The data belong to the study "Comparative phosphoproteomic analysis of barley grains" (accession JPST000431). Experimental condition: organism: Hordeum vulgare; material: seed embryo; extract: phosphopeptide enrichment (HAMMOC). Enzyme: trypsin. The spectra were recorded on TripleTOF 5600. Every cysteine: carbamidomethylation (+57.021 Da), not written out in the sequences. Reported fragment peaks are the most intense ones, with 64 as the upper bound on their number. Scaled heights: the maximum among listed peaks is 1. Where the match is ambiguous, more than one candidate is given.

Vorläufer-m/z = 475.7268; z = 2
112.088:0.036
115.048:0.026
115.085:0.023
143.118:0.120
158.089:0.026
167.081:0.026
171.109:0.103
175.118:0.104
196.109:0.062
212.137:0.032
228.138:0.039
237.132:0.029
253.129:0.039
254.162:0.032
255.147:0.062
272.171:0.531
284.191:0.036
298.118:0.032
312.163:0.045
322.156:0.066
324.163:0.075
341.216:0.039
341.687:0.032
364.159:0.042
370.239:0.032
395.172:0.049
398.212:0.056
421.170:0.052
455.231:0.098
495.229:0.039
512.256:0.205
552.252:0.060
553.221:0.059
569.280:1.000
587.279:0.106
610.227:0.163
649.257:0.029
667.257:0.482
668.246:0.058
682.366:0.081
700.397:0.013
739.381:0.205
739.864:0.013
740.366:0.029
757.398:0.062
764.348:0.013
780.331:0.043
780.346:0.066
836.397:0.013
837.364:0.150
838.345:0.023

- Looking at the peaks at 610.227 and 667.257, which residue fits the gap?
  Observed difference: 57.030. Matching residue: glycine (G). Residue mass: 57.021.

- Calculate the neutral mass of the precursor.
  Taking the proton mass 1.00728 off the m/z and then multiplying by 2 gives 949.439 Da.

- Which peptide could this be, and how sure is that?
  LGLGGGGS[Phospho]PR, 0.99

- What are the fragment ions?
  112.088 immonium R-17 | 143.118 a2 | 158.089 y1-17 | 171.109 b2 | 175.118 y1 | 254.162 y2-18 | 255.147 y2-17 | 272.171 y2 | 341.216 b4 | 341.687 y8-98(2+) | 398.212 y4-98 | 455.231 y5-98 | 512.256 y6-98 | 553.221 y5 | 569.280 y7-98 | 610.227 y6 | 649.257 y7-18 | 667.257 y7 | 682.366 y8-98 | 739.381 y9-98 | 780.346 y8 | 837.364 y9

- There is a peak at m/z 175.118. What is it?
  Assignment for m/z 175.118: y1, i.e. the last residue (R), charge 1+.

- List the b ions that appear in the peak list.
  b2 and b4.

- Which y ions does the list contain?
  y1, y2, y5, y6, y7, y8 and y9.

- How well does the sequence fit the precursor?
  Referenced to the computed m/z of 475.7264, the error is +0.8 ppm.